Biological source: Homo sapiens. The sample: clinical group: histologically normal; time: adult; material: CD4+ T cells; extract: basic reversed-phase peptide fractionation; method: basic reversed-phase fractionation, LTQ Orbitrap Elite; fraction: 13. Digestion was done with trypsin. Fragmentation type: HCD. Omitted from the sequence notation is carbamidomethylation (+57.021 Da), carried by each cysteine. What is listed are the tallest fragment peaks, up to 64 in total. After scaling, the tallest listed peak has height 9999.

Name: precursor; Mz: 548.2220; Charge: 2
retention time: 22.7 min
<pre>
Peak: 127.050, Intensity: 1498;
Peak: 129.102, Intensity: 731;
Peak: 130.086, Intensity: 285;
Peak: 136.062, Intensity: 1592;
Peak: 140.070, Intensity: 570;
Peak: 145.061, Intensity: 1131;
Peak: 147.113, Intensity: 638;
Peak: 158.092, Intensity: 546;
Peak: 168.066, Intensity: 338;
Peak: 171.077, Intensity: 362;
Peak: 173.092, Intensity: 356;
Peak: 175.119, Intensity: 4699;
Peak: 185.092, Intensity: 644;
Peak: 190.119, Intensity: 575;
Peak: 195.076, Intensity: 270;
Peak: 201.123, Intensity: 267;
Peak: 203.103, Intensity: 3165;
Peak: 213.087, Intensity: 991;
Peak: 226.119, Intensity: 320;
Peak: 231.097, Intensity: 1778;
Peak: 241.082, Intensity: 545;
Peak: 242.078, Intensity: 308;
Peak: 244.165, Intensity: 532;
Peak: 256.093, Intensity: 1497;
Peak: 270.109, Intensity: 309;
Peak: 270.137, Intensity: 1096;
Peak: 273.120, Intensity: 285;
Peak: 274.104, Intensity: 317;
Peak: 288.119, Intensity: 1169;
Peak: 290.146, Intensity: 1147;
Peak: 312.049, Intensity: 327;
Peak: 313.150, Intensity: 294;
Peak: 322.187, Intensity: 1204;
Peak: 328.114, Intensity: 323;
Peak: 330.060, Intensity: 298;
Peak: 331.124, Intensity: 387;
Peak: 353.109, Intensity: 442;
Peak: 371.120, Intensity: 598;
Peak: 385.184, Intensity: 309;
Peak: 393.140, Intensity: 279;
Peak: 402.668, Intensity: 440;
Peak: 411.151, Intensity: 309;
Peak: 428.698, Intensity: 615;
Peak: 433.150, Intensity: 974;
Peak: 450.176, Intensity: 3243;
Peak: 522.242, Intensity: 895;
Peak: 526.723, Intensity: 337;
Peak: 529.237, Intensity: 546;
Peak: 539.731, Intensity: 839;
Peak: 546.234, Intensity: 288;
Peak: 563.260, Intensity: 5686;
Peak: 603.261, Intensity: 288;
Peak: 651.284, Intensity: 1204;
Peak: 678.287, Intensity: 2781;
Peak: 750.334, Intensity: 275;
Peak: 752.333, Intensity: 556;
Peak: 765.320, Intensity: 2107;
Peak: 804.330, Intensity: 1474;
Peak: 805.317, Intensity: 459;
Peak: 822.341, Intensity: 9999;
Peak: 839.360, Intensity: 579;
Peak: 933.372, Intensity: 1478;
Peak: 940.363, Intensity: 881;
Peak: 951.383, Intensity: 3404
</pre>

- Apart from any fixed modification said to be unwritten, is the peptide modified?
  Yes, record carbamylation on the N-terminus.

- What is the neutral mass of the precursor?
  1094.429 Da [(m/z − 1.00728) × 2].

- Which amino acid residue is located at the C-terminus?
  R, that is, arginine.

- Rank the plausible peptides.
  [+43.0058]-TEGSDLCDR
Estimated confidence: 0.99

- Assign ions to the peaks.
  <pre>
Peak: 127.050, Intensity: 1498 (?);
Peak: 129.102, Intensity: 731 (?);
Peak: 130.086, Intensity: 285 (?);
Peak: 136.062, Intensity: 1592 (?);
Peak: 140.070, Intensity: 570 (?);
Peak: 145.061, Intensity: 1131 (b1+);
Peak: 147.113, Intensity: 638 (?);
Peak: 158.092, Intensity: 546 (y1-NH3+);
Peak: 168.066, Intensity: 338 (?);
Peak: 171.077, Intensity: 362 (?);
Peak: 173.092, Intensity: 356 (?);
Peak: 175.119, Intensity: 4699 (y1+);
Peak: 185.092, Intensity: 644 (?);
Peak: 190.119, Intensity: 575 (?);
Peak: 195.076, Intensity: 270 (?);
Peak: 201.123, Intensity: 267 (?);
Peak: 203.103, Intensity: 3165 (?);
Peak: 213.087, Intensity: 991 (?);
Peak: 226.119, Intensity: 320 (?);
Peak: 231.097, Intensity: 1778 (?);
Peak: 241.082, Intensity: 545 (?);
Peak: 242.078, Intensity: 308 (?);
Peak: 244.165, Intensity: 532 (?);
Peak: 256.093, Intensity: 1497 (b2-H2O+);
Peak: 270.109, Intensity: 309 (?);
Peak: 270.137, Intensity: 1096 (?);
Peak: 273.120, Intensity: 285 (y2-NH3+);
Peak: 274.104, Intensity: 317 (b2+);
Peak: 288.119, Intensity: 1169 (?);
Peak: 290.146, Intensity: 1147 (y2+);
Peak: 312.049, Intensity: 327 (?);
Peak: 313.150, Intensity: 294 (?);
Peak: 322.187, Intensity: 1204 (?);
Peak: 328.114, Intensity: 323 (?);
Peak: 330.060, Intensity: 298 (?);
Peak: 331.124, Intensity: 387 (b3+);
Peak: 353.109, Intensity: 442 (?);
Peak: 371.120, Intensity: 598 (?);
Peak: 385.184, Intensity: 309 (?);
Peak: 393.140, Intensity: 279 (?);
Peak: 402.668, Intensity: 440 (y7-H2O++);
Peak: 411.151, Intensity: 309 (?);
Peak: 428.698, Intensity: 615 (?);
Peak: 433.150, Intensity: 974 (y3-NH3+);
Peak: 450.176, Intensity: 3243 (y3+);
Peak: 522.242, Intensity: 895 (?);
Peak: 526.723, Intensity: 337 (?);
Peak: 529.237, Intensity: 546 (?);
Peak: 539.731, Intensity: 839 (?);
Peak: 546.234, Intensity: 288 (y4-NH3+);
Peak: 563.260, Intensity: 5686 (y4+);
Peak: 603.261, Intensity: 288 (?);
Peak: 651.284, Intensity: 1204 (?);
Peak: 678.287, Intensity: 2781 (y5+);
Peak: 750.334, Intensity: 275 (?);
Peak: 752.333, Intensity: 556 (?);
Peak: 765.320, Intensity: 2107 (y6+);
Peak: 804.330, Intensity: 1474 (y7-H2O+);
Peak: 805.317, Intensity: 459 (y7-NH3+);
Peak: 822.341, Intensity: 9999 (y7+);
Peak: 839.360, Intensity: 579 (?);
Peak: 933.372, Intensity: 1478 (y8-H2O+);
Peak: 940.363, Intensity: 881 (?);
Peak: 951.383, Intensity: 3404 (y8+)
</pre>

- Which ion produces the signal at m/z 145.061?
  At m/z 145.061: b1+, corresponding to the first residue (T), charge 1+.

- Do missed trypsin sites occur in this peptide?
  None.

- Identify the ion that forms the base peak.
  mz=822.341; ion=y7+; description=the last 7 residues (GSDLCDR), charge 1+

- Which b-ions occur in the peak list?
  b1, b2 and b3.